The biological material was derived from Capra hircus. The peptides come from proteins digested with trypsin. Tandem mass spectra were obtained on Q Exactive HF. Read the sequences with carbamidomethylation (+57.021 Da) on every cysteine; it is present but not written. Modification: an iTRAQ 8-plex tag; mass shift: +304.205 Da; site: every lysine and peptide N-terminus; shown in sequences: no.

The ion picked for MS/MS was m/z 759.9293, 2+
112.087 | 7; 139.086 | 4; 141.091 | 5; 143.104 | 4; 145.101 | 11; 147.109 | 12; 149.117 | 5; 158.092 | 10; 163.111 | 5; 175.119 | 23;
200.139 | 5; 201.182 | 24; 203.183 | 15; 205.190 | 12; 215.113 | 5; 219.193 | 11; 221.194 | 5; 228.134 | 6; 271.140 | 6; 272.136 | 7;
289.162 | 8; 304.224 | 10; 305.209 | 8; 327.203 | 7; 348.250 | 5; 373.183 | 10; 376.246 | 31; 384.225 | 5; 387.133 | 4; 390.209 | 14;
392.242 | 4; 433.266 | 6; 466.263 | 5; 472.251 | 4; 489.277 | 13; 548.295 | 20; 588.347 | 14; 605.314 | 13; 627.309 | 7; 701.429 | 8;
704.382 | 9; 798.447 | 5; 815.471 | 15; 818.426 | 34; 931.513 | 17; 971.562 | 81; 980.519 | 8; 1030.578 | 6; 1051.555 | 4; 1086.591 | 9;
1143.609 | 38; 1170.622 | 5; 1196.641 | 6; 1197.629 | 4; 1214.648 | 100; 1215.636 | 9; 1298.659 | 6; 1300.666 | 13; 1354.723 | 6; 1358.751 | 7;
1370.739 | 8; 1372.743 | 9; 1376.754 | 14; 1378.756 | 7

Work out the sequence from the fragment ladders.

The precursor at m/z 759.9293 with charge 2+ has a neutral mass of 1517.844 Da.

For the y series, read from the C-terminus and start from water plus a proton (19.018):
y1 175.119: +156.101 = R
y? 289.162: +114.043 = possibly N, or G + G
y? 390.209: +101.047 = T
y? 489.277: +99.068 = V
y? 588.347: +99.070 = V
y? 701.429: +113.082 = L/I
y? 815.471: +114.042 = N
y? 971.562: +156.091 = possibly R, or G + V
y? 1086.591: +115.029 = D
y? 1143.609: +57.018 = G
Subtract the last y ion from the whole peptide (MH+): 375.24 = A with the terminal +304.21

b ladder as read from the N-terminus, with a proton (1.007) as the base:
b1 376.246: +375.239 = A with the terminal +304.21
b2 433.266: +57.020 = G
b3 548.295: +115.029 = D
b4 605.314: +57.019 = G
b5 704.382: +99.068 = V
b6 818.426: +114.044 = N
b7 931.513: +113.087 = L/I
b8 1030.578: +99.065 = V

Sequence with mass gaps: AGDGVNLVVT<114.043>R. Leu and Ile weigh the same, so both are written L.

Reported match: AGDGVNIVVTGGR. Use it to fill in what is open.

The gap of 114.043 is GG, calculated 114.043.
Its calculated mass is 1517.847 Da, and the precursor gives 1517.844.

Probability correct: 0.99
Fragment matches:
y1: 175.119
y3: 289.162
y4: 390.209
y5: 489.277
y6: 588.347
y7: 701.429
y8: 815.471
y10: 971.562
y11: 1086.591
y12: 1143.609
b1: 376.246
b2: 433.266
b3: 548.295
b4: 605.314
b5: 704.382
b6: 818.426
b7: 931.513
b8: 1030.578
y1-NH3: 158.092
y2-NH3: 215.113
y3-NH3: 272.136
y4-NH3: 373.183
y5-NH3: 472.251
y8-NH3: 798.447
a1: 348.250
NI-CO internal: 200.139
NI internal: 228.134
GVN internal: 271.140
VNI internal: 327.203
GVNI internal: 384.225
imm. R-NH3: 112.087